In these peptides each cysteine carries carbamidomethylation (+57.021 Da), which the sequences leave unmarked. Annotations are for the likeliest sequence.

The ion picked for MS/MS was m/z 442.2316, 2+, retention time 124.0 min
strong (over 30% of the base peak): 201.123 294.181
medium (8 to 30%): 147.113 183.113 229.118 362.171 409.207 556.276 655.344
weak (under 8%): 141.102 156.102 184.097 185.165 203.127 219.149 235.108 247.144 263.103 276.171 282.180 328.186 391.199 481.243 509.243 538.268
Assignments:
147.11,y1
201.12,a2
219.15,int(VF-CO)
229.12,b2
235.11,int(FD-CO)
247.14,int(VF)
263.10,int(FD)
276.17,y2-H2O
294.18,y2
328.19,b3
362.17,int(VFD)
391.20,y3-H2O
409.21,y3
538.27,y4-H2O
556.28,y4
655.34,y5
Candidate: DLVFDFK (prob. 99%)
Chemical formula: C43H62N8O12 | Calculated monoisotopic mass: 882.4487 Da | Mass error: -0.1 ppm | Backbone bonds with an ion: 5 of 6 | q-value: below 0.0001 | Protein match: Acetyl-CoA acyltransferase (Bd2070, Q6MLE2) | Taxon: Bdellovibrio bacteriovorus | Measured neutral mass: 882.449 Da | Order not shown by the fragments: D1-L2

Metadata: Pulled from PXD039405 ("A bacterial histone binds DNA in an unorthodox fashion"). Sample conditions: organism: Bdellovibrio bacteriovorus; material: cells; extract: whole cell extract; method: Q Exactive, HCD, 120 min gradient. The proteins had been digested by trypsin. Fragmented using HCD.